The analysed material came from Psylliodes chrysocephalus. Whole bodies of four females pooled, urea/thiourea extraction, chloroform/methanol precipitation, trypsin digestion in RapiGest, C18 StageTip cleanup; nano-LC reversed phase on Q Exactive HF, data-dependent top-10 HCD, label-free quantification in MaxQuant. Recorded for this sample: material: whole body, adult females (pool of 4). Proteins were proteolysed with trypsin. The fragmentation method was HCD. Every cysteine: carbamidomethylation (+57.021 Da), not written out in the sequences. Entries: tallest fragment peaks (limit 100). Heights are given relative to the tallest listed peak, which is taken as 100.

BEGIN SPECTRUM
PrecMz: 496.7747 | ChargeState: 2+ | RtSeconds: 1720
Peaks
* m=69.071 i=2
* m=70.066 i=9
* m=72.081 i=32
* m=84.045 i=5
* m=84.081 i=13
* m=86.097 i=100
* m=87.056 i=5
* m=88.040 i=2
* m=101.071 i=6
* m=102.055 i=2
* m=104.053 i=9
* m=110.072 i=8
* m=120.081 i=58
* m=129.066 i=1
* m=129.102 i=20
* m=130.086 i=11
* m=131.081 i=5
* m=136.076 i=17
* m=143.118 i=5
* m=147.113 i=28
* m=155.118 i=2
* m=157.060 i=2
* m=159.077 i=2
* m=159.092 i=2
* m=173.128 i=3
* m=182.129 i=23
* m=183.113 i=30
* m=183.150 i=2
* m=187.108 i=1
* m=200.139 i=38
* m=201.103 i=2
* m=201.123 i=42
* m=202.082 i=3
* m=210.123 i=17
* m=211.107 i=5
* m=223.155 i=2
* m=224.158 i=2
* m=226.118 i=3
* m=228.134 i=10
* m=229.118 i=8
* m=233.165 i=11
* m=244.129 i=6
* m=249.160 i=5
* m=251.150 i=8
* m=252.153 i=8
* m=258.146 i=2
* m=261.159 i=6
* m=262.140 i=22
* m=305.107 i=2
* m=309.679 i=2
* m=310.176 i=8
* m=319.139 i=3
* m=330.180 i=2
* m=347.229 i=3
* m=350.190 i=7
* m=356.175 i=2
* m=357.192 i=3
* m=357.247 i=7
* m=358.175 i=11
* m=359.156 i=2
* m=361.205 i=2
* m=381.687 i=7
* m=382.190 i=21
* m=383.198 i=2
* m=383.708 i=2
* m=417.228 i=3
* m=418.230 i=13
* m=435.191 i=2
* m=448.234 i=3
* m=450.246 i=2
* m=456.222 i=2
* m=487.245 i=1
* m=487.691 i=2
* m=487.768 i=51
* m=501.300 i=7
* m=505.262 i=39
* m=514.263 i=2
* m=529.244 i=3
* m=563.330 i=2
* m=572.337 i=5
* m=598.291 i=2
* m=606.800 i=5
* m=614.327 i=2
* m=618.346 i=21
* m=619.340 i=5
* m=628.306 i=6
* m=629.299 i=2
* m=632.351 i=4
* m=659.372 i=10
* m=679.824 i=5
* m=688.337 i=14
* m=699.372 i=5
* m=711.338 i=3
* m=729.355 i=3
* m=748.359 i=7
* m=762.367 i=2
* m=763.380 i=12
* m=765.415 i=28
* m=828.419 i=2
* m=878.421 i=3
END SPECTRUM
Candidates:
1) QVFLSGVDK (prob. 99%)
Molecular formula: C45H73N11O14
Matched intensity: 67%
Taxon: Psylliodes chrysocephalus
Order not shown by the fragments: Q1-V2
Peak labels: y1 = 147.113, y2 = 262.140, y3 = 361.205, y4 = 418.230, y5 = 505.262, y6 = 618.346, y6++ = 309.679, y7 = 765.415, b2 = 228.134, y1-H2O = 129.102, y1-NH3 = 130.086, y2-H2O = 244.129, y4-NH3++ = 201.103, b2-H2O = 210.123, b2-NH3 = 211.107, b3-H2O = 357.192, b3-NH3 = 358.175, b6-H2O = 614.327, b8-H2O = 828.419, a1 = 101.071, a2 = 200.139, parent-H2O++ = 487.768, int. LS-CO = 173.128, int. LS-H2O = 183.113, int. LS = 201.123, int. FL-CO = 233.165, int. LSG = 258.146, int. FL = 261.159, int. SGVD = 359.156, V immonium = 72.081, Q-NH3 immonium = 84.045, K-NH3 immonium = 84.081, L/I immonium = 86.097, D immonium = 88.040, F immonium = 120.081